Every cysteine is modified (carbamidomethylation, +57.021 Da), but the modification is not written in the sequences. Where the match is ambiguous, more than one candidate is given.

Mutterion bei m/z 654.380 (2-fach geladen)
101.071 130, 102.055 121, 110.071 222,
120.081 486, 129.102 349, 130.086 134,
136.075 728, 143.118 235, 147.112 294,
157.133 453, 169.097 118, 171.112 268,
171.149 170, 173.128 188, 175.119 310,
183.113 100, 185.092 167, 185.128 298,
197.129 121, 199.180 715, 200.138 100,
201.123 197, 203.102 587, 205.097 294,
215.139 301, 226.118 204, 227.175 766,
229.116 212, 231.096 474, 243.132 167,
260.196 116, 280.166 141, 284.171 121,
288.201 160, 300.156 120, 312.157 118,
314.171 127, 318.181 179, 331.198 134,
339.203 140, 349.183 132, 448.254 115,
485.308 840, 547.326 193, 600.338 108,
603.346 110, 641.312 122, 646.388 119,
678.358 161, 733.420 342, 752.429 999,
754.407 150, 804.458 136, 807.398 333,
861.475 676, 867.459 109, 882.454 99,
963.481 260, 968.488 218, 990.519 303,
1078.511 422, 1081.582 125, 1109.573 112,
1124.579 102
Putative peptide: ILLTDPPLNPSK
Estimated confidence: very strong, 99%
Modified residues: none; Elemental formula: C60H102N14O18; Calculated mass: 1306.7497 Da; Intensity explained: 23%; Bond coverage: 5 of 11; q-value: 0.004; From protein: Actin-related protein 2 (ARP2, Q9LSD6); Residues: 104-115; Protein's organism: Arabidopsis thaliana; Order not fixed by the main ion series: L3-T4, P6-N9, P10-S11
Ions assigned:
129.102,y1-H2O
130.086,y1-NH3
147.112,y1
199.180,a2
227.175,b2
314.171,y3-NH3
331.198,y3
752.429,y7
867.459,y8
1081.582,y10
Probable second peptide in the scan: FGLEGASVVVSSR (2+, m/z 654.35): y1 175.119, b2 205.097, b3 318.181, y3 349.183, y4 448.254, y6 646.388, y7 733.420, y8 804.458, y9 861.475, y10 990.519

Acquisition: Sample organism: Arabidopsis thaliana. Conditions of this sample: material: anthers; time: flower stage 12-15; genotype: QQS overexpression (35S:QQS-Flag); extract: anti-FLAG immunoprecipitation. Enzymatic digestion was performed using trypsin. Setup: LTQ, HCD.